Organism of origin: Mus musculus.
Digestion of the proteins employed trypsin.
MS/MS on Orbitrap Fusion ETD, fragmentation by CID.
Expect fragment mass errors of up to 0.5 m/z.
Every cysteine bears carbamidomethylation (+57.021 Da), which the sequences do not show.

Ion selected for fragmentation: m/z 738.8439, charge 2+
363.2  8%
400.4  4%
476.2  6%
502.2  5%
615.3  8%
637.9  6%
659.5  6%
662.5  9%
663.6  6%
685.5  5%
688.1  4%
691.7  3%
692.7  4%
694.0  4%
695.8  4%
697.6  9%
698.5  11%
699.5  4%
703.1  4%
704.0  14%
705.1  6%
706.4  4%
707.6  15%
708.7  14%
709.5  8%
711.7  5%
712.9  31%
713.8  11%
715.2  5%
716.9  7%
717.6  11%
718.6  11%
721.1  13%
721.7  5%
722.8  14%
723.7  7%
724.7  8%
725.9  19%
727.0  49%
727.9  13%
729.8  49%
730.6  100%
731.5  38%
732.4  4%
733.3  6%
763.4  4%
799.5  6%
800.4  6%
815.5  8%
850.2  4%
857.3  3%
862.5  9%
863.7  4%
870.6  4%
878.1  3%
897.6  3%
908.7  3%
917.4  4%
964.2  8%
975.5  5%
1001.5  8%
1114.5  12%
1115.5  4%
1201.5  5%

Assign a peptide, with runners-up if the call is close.
- (carb)-DVDEIEAWISEK 0.85

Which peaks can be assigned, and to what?
y3 (363.2), y4 (476.2), y5 (662.5), y7 (862.5), y8 (975.5), b4 (502.2), b5 (615.3), b7 (815.5), b8 (1001.5), b9 (1114.5), p-H2O++ (729.8), y7 isotope (863.7), b9 isotope (1115.5)

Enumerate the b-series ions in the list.
b4, b5, b7, b8 and b9.

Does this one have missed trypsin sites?
None present.

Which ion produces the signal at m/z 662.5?
You are looking at y5 at m/z 662.5, which corresponds to the last 5 residues (WISEK), charge 1+.

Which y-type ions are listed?
y3, y4, y5, y7 and y8.